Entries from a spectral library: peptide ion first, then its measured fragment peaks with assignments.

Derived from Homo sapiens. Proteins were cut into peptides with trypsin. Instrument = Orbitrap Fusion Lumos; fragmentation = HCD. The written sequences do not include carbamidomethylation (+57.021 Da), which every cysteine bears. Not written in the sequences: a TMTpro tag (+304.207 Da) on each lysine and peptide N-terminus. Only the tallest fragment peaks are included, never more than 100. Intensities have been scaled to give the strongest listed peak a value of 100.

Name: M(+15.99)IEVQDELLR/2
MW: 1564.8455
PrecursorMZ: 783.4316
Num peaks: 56
175.119 7 y1
178.405 28
178.412 8
230.170 3
233.180 1
271.176 2 y2-NH3
276.216 1
305.214 2 tag ion
388.252 2
401.287 4 y3
447.325 7
451.320 2
452.250 3 b1
501.335 1 b2-CH4SO
530.329 13 y4
630.379 3 b3-CH4SO
680.380 1
694.377 2 b3
708.412 2
723.400 4
729.446 2 b4-CH4SO
730.409 2
751.431 100 p-CH4SO²⁺
773.414 1 y6
775.919 4
793.445 2 b4
857.506 1 b5-CH4SO
872.483 5 y7
926.494 5
927.484 1
972.531 5 b6-CH4SO
1001.526 3 y8
1036.531 1 b6
1097.579 1 y9-NH3
1101.574 3 b7-CH4SO
1114.609 5 y9
1165.573 2 b7
1197.646 2
1214.657 2 b8-CH4SO
1269.680 1
1272.689 2
1323.696 2
1327.722 1
1328.709 1
1339.721 5
1340.719 15
1341.718 16
1344.728 10
1345.731 11
1346.736 15
1374.731 1
1375.732 1
1404.715 2
1405.717 2
1408.731 2
1410.735 2
Match probability: 99%

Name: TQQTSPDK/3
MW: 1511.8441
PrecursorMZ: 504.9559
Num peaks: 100
110.071 12
157.097 5 int(SP-CO)
167.082 4 int(SP-H2O)
171.076 14
175.119 2
178.399 4
178.402 14
178.409 100
185.092 9 int(SP)
194.092 3
195.076 7
199.108 6
199.786 2
212.103 7
213.087 9 int(PD)
223.072 2
227.102 4
230.170 11
233.180 2
240.098 5
244.662 2
248.194 3
258.659 16
267.664 5
276.178 2
305.215 28 tag ion
306.109 3
311.686 2
314.174 3
322.152 2
322.189 2
323.136 3
331.694 4
332.204 35 y3²⁺
334.173 2
350.701 2
355.693 2
359.215 5
360.205 2
362.236 9
364.699 9
365.190 2
373.212 14
375.720 6 y4²⁺
378.267 3 a1
382.218 4
388.252 20
388.289 22
390.696 2
394.218 3
399.702 2
405.260 2
405.279 6
406.263 47 b1
408.216 4
416.728 8
420.241 3
423.289 11
434.259 3
440.283 4
450.317 3
451.321 55 y1
458.763 2
468.278 5
472.613 3
479.627 2
479.961 7
483.565 2
490.295 4
516.311 8 b2-H2O
522.360 3
533.320 4
534.322 65 b2
548.337 3 y2-H2O
551.348 7
565.346 2
566.348 52 y2
577.341 3
605.339 6
626.010 4
632.013 5
634.386 6 a3
638.375 2
640.877 3
645.353 3 b3-NH3
645.391 2 y3-H2O
662.381 30 b3
663.400 79 y3
735.435 2 a4
745.418 9 b4-H2O
750.433 14 y4
763.429 9 b4
778.431 3
779.430 3
806.435 2
822.466 4 a5
832.448 5 b5-H2O
850.462 8 b5
851.476 5 y5
868.950 3
Match probability: 99%